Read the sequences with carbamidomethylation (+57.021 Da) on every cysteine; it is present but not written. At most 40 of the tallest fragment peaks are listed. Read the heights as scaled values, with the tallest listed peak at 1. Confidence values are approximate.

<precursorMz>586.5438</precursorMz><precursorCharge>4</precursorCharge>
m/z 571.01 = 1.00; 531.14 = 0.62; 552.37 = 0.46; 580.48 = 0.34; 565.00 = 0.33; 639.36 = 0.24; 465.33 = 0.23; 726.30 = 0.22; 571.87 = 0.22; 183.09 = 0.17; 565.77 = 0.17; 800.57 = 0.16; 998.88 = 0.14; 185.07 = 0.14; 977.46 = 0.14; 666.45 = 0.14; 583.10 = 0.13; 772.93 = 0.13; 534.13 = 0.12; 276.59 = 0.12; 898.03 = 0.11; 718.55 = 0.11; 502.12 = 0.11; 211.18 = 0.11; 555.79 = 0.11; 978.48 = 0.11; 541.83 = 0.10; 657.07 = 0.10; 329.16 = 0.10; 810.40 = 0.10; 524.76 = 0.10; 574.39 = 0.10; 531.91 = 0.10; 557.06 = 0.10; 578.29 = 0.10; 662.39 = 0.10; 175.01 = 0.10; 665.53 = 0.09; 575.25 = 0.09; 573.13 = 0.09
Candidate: K(+8.01)PLTTSGFHHSEEGTSSSGSK(+8.01)R(+10.01) (secure)
PTMs: a heavy SILAC label on K1, a heavy SILAC label on K21 and a heavy SILAC label on R22
Elemental formula: C78[13C]18H153N23[15N]8O36
Calculated monoisotopic mass: 2342.1461 Da
Precursor mass error: -0.0 ppm
Explained intensity: 31%
Cleavages seen: 9 of 21
Precursor neutral mass: 2342.146 Da
Assignments:
y1: 185.07
y4: 465.33
y5: 552.37
y6: 639.36
y7: 726.30
y14(3+): 502.12
y17(2+): 898.03
y19(2+): 998.88
b9: 977.46
y8-17: 810.40
b3-18: 329.16
b15-18(2+): 800.57
b9+i: 978.48

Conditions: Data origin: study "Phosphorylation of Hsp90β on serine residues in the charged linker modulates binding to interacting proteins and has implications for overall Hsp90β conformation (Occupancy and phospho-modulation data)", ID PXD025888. Species sampled: Homo sapiens. The measurements were made on Orbitrap Fusion. MS2 resolution: low (0.5 m/z tolerance).